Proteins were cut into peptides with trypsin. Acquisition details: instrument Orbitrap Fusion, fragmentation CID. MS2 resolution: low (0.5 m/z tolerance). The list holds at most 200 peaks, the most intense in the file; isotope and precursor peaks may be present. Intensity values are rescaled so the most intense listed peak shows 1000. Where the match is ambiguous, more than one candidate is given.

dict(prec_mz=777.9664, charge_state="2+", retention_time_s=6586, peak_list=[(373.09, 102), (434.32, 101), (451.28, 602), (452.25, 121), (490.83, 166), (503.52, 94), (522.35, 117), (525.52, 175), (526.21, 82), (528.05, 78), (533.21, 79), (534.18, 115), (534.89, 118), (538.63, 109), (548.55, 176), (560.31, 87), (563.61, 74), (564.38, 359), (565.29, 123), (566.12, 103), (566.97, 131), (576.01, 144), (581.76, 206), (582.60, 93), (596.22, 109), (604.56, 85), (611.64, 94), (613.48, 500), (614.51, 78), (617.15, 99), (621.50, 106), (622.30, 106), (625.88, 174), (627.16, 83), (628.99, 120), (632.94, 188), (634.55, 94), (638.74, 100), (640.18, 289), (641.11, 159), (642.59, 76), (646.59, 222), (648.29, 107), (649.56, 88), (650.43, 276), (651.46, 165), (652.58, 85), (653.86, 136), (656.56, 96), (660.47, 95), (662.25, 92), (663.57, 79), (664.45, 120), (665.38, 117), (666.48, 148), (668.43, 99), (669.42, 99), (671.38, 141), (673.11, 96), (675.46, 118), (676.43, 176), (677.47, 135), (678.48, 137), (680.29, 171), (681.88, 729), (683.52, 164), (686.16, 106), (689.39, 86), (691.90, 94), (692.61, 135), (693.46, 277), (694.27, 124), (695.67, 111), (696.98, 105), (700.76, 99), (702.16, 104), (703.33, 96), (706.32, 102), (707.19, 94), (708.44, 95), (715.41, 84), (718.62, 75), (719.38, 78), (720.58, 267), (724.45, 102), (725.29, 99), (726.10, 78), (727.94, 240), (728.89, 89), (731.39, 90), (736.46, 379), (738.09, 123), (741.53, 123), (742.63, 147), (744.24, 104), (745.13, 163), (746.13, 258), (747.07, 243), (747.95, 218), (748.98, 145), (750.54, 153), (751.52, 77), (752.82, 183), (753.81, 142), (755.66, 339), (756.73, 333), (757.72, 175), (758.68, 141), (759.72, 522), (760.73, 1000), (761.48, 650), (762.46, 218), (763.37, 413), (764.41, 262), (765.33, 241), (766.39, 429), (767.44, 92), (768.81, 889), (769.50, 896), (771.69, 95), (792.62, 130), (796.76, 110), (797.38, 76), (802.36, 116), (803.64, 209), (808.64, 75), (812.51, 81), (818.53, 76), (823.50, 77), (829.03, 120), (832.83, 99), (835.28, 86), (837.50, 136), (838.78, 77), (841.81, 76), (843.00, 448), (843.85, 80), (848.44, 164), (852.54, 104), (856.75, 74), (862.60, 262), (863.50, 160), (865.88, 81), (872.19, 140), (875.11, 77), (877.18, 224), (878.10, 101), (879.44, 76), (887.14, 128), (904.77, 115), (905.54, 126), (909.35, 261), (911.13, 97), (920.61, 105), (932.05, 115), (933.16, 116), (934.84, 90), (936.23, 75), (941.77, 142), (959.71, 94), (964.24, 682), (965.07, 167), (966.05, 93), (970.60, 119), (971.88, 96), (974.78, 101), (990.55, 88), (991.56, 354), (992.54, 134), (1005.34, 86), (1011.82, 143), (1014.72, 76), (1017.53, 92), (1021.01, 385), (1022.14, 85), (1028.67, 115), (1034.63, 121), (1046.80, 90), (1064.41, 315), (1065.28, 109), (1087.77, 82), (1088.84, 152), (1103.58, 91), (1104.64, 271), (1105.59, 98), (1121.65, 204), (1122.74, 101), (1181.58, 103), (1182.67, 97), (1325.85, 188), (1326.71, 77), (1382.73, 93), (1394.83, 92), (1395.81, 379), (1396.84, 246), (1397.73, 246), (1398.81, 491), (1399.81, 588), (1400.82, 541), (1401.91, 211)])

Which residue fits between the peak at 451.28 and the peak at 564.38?
The two peaks differ by 113.10; this matches leucine or isoleucine (L/I), residue mass 113.08.

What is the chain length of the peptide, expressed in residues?
8 residues in total.

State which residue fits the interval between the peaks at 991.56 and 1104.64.
For a gap of 113.08, the match is leucine or isoleucine (L/I), with residue mass 113.08.

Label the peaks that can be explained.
{"434.32": "b_1", "451.28": "y_1", "452.25": "y_1 M+1", "564.38": "y_2", "565.29": "y_2 M+1", "622.30": "a_3", "675.46": "y_3-H2O", "676.43": "y_3-NH3", "693.46": "y_3", "694.27": "y_3 M+1", "763.37": "b_4", "764.41": "b_4 M+1", "768.81": "p-H2O 2+", "905.54": "y_5", "991.56": "b_6", "992.54": "b_6 M+1", "1034.63": "y_6", "1104.64": "b_7", "1105.59": "b_7 M+1", "1121.65": "y_7", "1122.74": "y_7 M+1"}

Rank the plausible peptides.
(tmtpro)-ESEIVELK(tmtpro) (0.99)